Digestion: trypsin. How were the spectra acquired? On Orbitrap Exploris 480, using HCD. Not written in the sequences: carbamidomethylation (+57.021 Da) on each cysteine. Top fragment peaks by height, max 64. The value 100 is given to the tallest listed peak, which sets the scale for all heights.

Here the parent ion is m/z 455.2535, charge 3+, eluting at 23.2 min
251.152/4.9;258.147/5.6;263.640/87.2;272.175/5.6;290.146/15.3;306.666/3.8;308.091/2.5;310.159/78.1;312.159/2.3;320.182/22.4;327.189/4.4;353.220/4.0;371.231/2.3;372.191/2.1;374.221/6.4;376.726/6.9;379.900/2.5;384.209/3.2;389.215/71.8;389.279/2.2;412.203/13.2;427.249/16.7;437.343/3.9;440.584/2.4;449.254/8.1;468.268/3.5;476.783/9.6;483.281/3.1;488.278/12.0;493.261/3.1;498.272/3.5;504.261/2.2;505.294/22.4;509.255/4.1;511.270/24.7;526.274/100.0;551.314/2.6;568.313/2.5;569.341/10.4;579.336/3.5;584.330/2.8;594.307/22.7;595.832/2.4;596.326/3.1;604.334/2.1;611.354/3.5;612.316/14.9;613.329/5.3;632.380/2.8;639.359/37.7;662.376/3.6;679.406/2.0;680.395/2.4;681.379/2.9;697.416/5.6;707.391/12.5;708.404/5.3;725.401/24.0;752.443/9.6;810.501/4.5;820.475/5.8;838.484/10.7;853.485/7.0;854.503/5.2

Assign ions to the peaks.
y2 at 290.146 | y3 at 389.215 | y4 at 526.274 | y4^2+ at 263.640 | y5 at 639.359 | y5^2+ at 320.182 | y6 at 752.443 | y6^2+ at 376.726 | y7 at 853.485 | y7^2+ at 427.249 | y8^2+ at 476.783 | y9^2+ at 505.294 | b2 at 412.203 | b3 at 511.270 | b4 at 612.316 | b4^2+ at 306.666 | b5 at 725.401 | b6 at 838.484 | b7^2+ at 488.278 | y3-17 at 372.191 | y8-17^2+ at 468.268 | b3-18 at 493.261 | b4-18 at 594.307 | b5-18 at 707.391 | b6-18 at 820.475 | a1 at 327.189 | a2 at 384.209 | precursor-18^3+ at 449.254 | int LH at 251.152 | int GVT at 258.147 | int GVTL at 371.231

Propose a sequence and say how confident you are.
K[Biotin]GVTLLHVDR - strong

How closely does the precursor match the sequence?
The calculated value is m/z 455.2553, and the resulting error is -4.0 ppm.

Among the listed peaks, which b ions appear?
b2, b3, b4, b5, b6 and b7.

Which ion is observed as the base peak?
The peak at m/z 526.274 is assigned to y4, which represents the last 4 residues (HVDR), charge 1+.

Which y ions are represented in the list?
y2, y3, y4, y5, y6, y7, y8 and y9.